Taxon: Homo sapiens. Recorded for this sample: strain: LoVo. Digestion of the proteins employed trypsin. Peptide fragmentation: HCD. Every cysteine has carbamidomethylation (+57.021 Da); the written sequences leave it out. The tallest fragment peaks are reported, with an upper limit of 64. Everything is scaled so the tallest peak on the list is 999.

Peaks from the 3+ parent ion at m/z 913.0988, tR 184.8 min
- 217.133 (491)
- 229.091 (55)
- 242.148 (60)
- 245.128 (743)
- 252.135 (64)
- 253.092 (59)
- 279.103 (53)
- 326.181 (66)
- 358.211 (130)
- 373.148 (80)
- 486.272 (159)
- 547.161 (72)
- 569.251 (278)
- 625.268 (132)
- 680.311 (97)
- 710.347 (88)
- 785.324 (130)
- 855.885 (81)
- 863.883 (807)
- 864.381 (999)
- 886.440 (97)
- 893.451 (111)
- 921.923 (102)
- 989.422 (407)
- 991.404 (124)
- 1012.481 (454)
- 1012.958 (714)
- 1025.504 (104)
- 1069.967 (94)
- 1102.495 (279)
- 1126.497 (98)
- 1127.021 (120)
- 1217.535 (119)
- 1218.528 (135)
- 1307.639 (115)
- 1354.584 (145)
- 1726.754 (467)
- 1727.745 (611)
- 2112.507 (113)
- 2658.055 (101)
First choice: PFIQNNPSIPAGFHDLGFTDFSCR (90%)
Mods: only the fixed ones; Precursor mass error: -0.3 ppm; Share of listed intensity explained: 74%; Protein: Ras-responsive element-binding protein 1 (RREB1, Q92766); Residues: 269-292; Taxon: Homo sapiens; Measured neutral mass: 2736.275 Da; Stretches of unproven order: P1-F2, P7-I9, P10-F13, G17-F18, T19-D20, F21-R24
Assignments: {"217.13": "a2", "229.09": "internal NN", "242.15": "internal IQ", "245.13": "b2", "253.09": "internal HD", "358.21": "b3", "486.27": "b4", "569.25": "y4", "625.27": "internal PAGFHD", "785.32": "y6", "863.88": "y15++", "864.38": "y15++ isotope", "989.42": "y8", "1012.48": "y18++", "1102.50": "y9", "1126.50": "y20++", "1217.54": "y10", "1218.53": "y10 isotope", "1354.58": "y11", "1726.75": "y15", "1727.75": "y15 isotope"}